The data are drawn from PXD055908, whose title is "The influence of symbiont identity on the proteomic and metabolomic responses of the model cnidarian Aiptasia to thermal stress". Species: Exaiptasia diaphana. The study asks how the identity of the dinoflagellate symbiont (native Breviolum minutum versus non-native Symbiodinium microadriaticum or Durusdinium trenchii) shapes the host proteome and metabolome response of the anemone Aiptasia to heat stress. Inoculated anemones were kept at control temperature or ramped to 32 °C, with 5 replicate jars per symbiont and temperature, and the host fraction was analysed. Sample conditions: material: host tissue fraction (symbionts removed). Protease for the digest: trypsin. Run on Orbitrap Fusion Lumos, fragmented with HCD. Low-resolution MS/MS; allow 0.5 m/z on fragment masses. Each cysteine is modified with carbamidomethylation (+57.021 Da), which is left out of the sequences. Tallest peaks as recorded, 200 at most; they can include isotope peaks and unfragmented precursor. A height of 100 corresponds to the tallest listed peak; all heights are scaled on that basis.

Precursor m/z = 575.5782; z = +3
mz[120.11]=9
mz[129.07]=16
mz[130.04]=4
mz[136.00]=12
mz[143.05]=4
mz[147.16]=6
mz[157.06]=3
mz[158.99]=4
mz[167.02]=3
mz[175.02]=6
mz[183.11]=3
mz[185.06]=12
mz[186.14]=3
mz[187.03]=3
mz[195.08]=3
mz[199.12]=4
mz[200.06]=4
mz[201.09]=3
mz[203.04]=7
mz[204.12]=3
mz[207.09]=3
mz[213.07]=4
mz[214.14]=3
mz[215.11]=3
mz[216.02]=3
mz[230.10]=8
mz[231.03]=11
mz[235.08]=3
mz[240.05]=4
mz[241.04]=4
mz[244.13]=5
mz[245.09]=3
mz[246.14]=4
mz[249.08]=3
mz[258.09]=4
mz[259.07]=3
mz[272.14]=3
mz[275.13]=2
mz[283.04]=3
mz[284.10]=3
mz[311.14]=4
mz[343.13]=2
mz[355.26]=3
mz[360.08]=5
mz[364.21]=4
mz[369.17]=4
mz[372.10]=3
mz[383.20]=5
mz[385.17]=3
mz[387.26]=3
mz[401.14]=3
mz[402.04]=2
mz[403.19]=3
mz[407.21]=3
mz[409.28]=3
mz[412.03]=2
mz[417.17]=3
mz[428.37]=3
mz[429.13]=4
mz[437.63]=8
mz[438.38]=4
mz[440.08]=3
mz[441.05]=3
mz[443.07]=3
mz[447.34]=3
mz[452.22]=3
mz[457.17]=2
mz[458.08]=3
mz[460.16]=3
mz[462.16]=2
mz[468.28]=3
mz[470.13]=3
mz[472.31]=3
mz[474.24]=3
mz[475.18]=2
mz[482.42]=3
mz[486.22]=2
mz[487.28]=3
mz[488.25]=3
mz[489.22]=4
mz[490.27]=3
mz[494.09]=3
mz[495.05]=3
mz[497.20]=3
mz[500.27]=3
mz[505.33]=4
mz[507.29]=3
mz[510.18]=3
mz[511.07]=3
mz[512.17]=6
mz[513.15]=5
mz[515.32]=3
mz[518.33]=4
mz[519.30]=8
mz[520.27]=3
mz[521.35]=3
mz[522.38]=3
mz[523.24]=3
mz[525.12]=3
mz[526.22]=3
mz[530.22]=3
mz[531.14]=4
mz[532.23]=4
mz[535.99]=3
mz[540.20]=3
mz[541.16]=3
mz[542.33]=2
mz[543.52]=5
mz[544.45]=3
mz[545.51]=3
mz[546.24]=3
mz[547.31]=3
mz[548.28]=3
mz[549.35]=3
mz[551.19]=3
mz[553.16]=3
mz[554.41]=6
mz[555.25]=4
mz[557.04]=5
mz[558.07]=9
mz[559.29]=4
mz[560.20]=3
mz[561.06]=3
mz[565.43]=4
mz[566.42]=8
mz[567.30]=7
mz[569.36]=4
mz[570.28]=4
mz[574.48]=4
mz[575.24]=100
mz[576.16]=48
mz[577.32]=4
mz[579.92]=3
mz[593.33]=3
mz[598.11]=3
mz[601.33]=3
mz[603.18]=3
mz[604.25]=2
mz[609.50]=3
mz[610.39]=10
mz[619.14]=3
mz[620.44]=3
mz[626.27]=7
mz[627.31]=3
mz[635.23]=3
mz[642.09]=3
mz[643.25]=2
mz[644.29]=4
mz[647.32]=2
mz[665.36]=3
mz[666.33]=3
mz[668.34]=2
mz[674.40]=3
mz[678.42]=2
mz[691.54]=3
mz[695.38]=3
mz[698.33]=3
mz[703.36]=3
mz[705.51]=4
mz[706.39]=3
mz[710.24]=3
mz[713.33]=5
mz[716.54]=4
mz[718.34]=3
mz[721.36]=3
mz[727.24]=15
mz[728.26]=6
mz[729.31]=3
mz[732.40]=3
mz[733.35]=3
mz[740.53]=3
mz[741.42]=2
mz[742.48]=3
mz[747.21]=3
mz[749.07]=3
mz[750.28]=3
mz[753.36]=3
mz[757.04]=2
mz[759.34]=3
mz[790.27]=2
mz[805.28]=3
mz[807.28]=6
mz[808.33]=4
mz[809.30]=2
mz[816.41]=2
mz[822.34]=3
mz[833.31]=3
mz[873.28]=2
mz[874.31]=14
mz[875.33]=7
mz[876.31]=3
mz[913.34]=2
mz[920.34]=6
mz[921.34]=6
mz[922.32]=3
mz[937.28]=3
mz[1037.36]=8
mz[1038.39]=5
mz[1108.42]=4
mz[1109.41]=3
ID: DDEEQAYFTNEHAR
Confidence: secure
Molecular formula: C72H101N21O29; Precursor error: +3.1 ppm; Matched intensity: 17%; Backbone bonds with an ion: 12 of 13; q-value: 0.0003; Source protein: Rootletin-like coiled-coil domain-containing protein (A0A913X998); Order not shown by the fragments: E4-Q5
Interpreted peaks: 120.11 -> F immonium, 136.00 -> Y immonium, 175.02 -> y1, 203.04 -> a2, 231.03 -> b2, 246.14 -> y2, 360.08 -> b3, 383.20 -> y3, 437.63 -> y7(2+), 512.17 -> y4, 519.30 -> y8(2+), 626.27 -> y5, 627.31 -> y5 iso1, 727.24 -> y6, 728.26 -> y6 iso1, 805.28 -> y13(2+), 874.31 -> y7, 875.33 -> y7 iso1, 1037.36 -> y8, 1038.39 -> y8 iso1, 1108.42 -> y9, 1109.41 -> y9 iso1